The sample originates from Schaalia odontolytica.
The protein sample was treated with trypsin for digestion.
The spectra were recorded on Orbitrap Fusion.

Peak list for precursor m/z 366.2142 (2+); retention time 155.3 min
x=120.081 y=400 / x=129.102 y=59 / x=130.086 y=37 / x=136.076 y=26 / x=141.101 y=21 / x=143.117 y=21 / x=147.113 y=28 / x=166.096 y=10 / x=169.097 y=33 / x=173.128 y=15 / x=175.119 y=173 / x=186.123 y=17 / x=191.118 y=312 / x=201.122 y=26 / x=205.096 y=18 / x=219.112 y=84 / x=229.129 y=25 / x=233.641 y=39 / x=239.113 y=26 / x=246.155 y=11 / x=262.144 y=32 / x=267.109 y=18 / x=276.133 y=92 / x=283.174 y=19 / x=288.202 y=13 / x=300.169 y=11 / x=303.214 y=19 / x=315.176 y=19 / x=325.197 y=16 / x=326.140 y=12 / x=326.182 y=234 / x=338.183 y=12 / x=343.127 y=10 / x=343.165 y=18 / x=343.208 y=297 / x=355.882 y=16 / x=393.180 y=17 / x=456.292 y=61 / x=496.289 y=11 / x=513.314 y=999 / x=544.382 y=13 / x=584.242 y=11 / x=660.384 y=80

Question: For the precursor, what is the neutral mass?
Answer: First m/z − 1.00728, then × 2: 730.414 Da.

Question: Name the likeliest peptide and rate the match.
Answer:
- AFGLPAR (99%)

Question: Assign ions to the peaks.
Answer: {"120.081": "imm(F)", "141.101": "int(PA-CO)", "169.097": "int(PA)", "175.119": "y1", "191.118": "a2", "205.096": "int(FG)", "219.112": "b2", "229.129": "y2-NH3", "246.155": "y2", "276.133": "b3", "325.197": "y3-H2O", "326.182": "y3-NH3", "343.208": "y3", "456.292": "y4", "496.289": "y5-NH3", "513.314": "y5", "660.384": "y6"}

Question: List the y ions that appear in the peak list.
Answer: y1, y2, y3, y4, y5 and y6.

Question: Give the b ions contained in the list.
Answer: b2 and b3.

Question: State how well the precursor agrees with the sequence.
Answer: A theoretical m/z of 366.2136 puts the error at +1.7 ppm.